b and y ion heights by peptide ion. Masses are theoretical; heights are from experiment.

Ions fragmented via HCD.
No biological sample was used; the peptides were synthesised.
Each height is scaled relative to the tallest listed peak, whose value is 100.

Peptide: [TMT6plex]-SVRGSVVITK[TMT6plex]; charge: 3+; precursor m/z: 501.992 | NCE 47
286.690	19	b(3)²⁺
315.200	13	b(4)²⁺
317.202	28	b(1)
358.716	24	b(5)²⁺
376.276	61	y(1)
408.250	26	b(6)²⁺
416.271	27	b(2)
457.785	30	b(7)²⁺
477.323	100	y(2)
514.327	8	b(8)²⁺
564.851	2	b(9)²⁺
572.372	5	b(3)
590.407	39	y(3)
629.393	3	b(4)
689.476	16	y(4)
716.425	6	b(5)
815.494	14	b(6)
914.562	12	b(7)
932.598	4	y(7)
1027.646	3	b(8)
1128.694	1	b(9)

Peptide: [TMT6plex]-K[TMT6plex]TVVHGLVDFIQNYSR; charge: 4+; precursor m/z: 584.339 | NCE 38
175.119	100	y(1)
294.218	21	b(1)²⁺
341.895	36	b(5)³⁺
360.903	57	b(6)³⁺
394.276	14	b(3)²⁺
398.597	14	b(7)³⁺
443.810	50	b(4)²⁺
469.962	43	b(9)³⁺
512.339	14	b(5)²⁺
539.257	14	y(4)
540.850	43	b(6)²⁺
597.392	14	b(7)²⁺
667.316	21	y(5)
704.440	21	b(9)²⁺

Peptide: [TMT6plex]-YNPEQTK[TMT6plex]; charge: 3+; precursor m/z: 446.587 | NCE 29
376.276	18	y(1)
416.242	17	y(5)²⁺
477.323	31	y(2)
507.276	100	b(2)
605.382	52	y(3)
733.372	8	b(4)
734.425	6	y(4)

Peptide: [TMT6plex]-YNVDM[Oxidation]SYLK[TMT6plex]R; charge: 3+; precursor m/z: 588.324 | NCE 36
175.119	50	y(1)
266.692	2	y(2)²⁺
323.234	5	y(3)²⁺
393.234	20	b(1)
404.766	30	y(4)²⁺
448.282	18	y(5)²⁺
507.276	27	b(2)
521.799	62	y(6)²⁺
606.345	20	b(3)
685.869	5	y(9)²⁺
721.372	100	b(4)
794.926	8	b(9)²⁺
955.439	2	b(6)

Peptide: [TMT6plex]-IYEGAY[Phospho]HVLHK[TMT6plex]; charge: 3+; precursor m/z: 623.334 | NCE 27
257.171	6	y(2)²⁺
313.713	7	y(3)²⁺
343.254	8	b(1)
363.247	12	y(4)²⁺
376.276	31	y(1)
431.777	11	y(5)²⁺
506.318	3	b(2)
513.335	61	y(2)
553.292	4	y(6)²⁺
572.257	90	b(7)²⁺
617.321	66	y(8)²⁺
621.792	100	b(8)²⁺
626.419	65	y(3)
635.360	7	b(3)
678.334	52	b(9)²⁺
681.842	3	y(9)²⁺
725.487	6	y(4)
746.863	17	b(10)²⁺
763.374	10	y(10)²⁺
1006.448	5	b(6)
1143.507	3	b(7)

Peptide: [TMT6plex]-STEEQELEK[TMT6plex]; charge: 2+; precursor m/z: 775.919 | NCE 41
317.202	52	b(1)
374.226	7	y(4)²⁺
376.276	100	y(1)
418.250	28	b(2)
505.318	48	y(2)
547.292	62	b(3)
618.402	45	y(3)
676.335	66	b(4)
747.445	24	y(4)
804.394	55	b(5)
875.504	14	y(5)
933.436	86	b(6)
1004.546	17	y(6)
1046.520	28	b(7)
1133.589	7	y(7)
1175.563	28	b(8)
1234.636	10	y(8)

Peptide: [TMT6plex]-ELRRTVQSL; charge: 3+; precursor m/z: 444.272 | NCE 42
132.102	81	y(1)
219.134	45	y(2)
314.703	20	b(3)²⁺
347.193	3	y(3)
352.208	3	y(6)²⁺
359.213	100	b(1)
392.753	8	b(4)²⁺
430.259	50	y(7)²⁺
443.277	8	b(5)²⁺
472.297	20	b(2)
486.801	19	y(8)²⁺
492.811	91	b(6)²⁺
547.309	3	y(5)
556.841	14	b(7)²⁺
628.398	8	b(3)
703.410	5	y(6)

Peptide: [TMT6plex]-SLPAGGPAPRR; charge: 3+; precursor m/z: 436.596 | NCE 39
175.119	34	y(1)
214.640	5	y(3)²⁺
298.685	12	y(5)²⁺
317.202	22	b(1)
327.196	9	y(6)²⁺
331.220	1	y(2)
355.706	8	y(7)²⁺
391.225	2	y(8)²⁺
428.273	11	y(3)
430.286	100	b(2)
439.751	36	y(9)²⁺
496.293	8	y(10)²⁺
499.310	3	y(4)
527.339	2	b(3)
567.335	5	b(10)²⁺
596.363	4	y(5)
598.376	9	b(4)
653.384	2	y(6)
655.398	9	b(5)
710.406	6	y(7)
712.419	20	b(6)
781.443	4	y(8)
878.495	4	y(9)
880.509	1	b(8)

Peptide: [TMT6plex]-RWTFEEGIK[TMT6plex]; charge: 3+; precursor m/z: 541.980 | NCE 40
193.639	8	b(1)²⁺
245.184	2	y(2)²⁺
286.679	2	b(2)²⁺
337.203	8	b(3)²⁺
376.276	100	y(1)
386.271	12	b(1)
410.737	5	b(4)²⁺
475.258	29	b(5)²⁺
476.271	4	y(6)²⁺
489.360	19	y(2)
526.795	3	y(7)²⁺
539.780	23	b(6)²⁺
546.381	58	y(3)
568.290	24	b(7)²⁺
624.832	5	b(8)²⁺
673.398	2	b(3)
675.424	26	y(4)
804.466	13	y(5)
820.467	3	b(4)
949.509	5	b(5)
951.535	4	y(6)
1052.583	2	y(7)
1078.552	3	b(6)
1135.573	6	b(7)
1238.662	2	y(8)
1248.657	2	b(8)

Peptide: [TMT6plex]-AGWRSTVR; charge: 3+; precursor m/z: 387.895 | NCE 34
175.119	100	y(1)
231.637	3	y(4)²⁺
274.187	16	y(2)
301.207	17	b(1)
309.688	5	y(5)²⁺
350.708	27	b(4)²⁺
358.229	45	b(2)
375.235	27	y(3)
394.224	9	b(5)²⁺
402.727	5	y(6)²⁺
431.238	28	y(7)²⁺
444.748	50	b(6)²⁺
462.267	84	y(4)
494.282	33	b(7)²⁺
544.308	30	b(3)

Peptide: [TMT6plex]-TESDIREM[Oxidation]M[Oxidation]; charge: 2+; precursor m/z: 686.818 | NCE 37
166.053	4	y(1)
313.089	1	y(2)
331.218	5	b(1)
460.260	7	b(2)
466.256	9	b(6)²⁺
530.777	6	b(7)²⁺
547.292	3	b(3)
604.295	3	b(8)²⁺
662.319	100	b(4)
711.316	5	y(5)
775.404	11	b(5)

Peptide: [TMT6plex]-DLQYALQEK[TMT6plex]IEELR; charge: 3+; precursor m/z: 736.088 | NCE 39
175.119	56	y(1)
288.203	100	y(2)
345.197	52	b(1)
417.246	19	y(3)
458.281	22	b(2)
508.819	15	y(6)²⁺
546.288	7	y(4)
573.340	4	y(7)²⁺
586.340	44	b(3)
637.369	7	y(8)²⁺
659.372	7	y(5)
693.911	7	y(9)²⁺
729.430	11	y(10)²⁺
749.403	22	b(4)
774.445	15	b(9)²⁺
810.962	7	y(11)²⁺
820.440	22	b(5)
830.987	4	b(10)²⁺
874.991	4	y(12)²⁺
895.509	11	b(11)²⁺
931.533	11	y(13)²⁺
933.524	7	b(6)
960.030	19	b(12)²⁺
1016.572	11	b(13)²⁺

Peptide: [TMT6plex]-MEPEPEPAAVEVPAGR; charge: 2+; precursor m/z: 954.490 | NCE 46
175.119	52	y(1)
232.140	10	y(2)
303.178	5	y(3)
361.211	100	b(1)
400.230	62	y(4)
490.253	82	b(2)
499.299	57	y(5)
587.306	14	b(3)
628.341	11	y(6)
716.349	56	b(4)
727.410	5	y(7)
798.447	8	y(8)
813.401	2	b(5)
869.484	5	y(9)
942.444	34	b(6)
966.537	34	y(10)
1110.534	3	b(8)
1192.632	17	y(12)